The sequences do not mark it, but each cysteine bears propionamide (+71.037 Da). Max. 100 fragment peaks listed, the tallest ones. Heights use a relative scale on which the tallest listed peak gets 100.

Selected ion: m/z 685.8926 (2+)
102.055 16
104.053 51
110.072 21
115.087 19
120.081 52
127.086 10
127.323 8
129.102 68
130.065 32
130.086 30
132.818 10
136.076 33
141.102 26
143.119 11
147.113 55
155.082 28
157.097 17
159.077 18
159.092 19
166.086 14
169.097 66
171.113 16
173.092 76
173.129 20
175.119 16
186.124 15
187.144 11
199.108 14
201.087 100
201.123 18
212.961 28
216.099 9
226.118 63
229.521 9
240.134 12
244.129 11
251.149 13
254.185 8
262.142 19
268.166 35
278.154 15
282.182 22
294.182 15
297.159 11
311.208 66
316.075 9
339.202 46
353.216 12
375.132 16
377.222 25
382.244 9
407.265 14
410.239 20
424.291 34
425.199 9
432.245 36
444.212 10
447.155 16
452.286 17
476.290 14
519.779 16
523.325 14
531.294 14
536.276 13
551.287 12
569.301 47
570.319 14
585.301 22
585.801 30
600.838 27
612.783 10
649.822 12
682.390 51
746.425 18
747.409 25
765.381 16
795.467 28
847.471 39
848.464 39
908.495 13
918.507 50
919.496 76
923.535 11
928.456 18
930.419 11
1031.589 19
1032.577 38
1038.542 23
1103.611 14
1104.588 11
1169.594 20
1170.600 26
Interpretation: LGPALATGN(deam)VVVMK
Estimated confidence: 90%
PTMs: deamidation on N9
Molecular formula: C61H107N15O18S
Precursor error: +4.9 ppm
Measured neutral mass: 1369.771 Da
Interpreted peaks: 147.113 is y1+ +K; 278.154 is y2+ +M; 377.222 is y3+ +V; 476.290 is y4+ +V; 747.409 is y7+ +GN(deam)V; 848.464 is y8+ +T; 919.496 is y9+ +A; 1032.577 is y10+ +L; 1103.611 is y11+ +A; 600.838 is y12++ +P; 171.113 is b2+ +LG; 268.166 is b3+ +P; 339.202 is b4+ +A; 452.286 is b5+ +L; 523.325 is b6+ +A; 129.102 is y1-H2O+; 130.086 is y1-NH3+; 143.119 is a2+; 311.208 is a4+; 424.291 is a5+; 226.118 is internal-GPA; 282.182 is internal-PAL; 353.216 is internal-PALA; 104.053 is M immonium

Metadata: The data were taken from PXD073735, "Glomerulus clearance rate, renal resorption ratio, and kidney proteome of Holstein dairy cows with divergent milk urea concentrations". The sample originates from Bos taurus. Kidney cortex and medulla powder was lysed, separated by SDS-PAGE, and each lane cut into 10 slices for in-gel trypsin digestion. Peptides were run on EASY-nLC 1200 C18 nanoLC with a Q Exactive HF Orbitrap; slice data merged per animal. Experimental condition: strain: German Holstein; material: kidney cortex and medulla; medium: total mixed ration, 15% crude protein. The protease used was trypsin. MS/MS acquired on Q Exactive HF.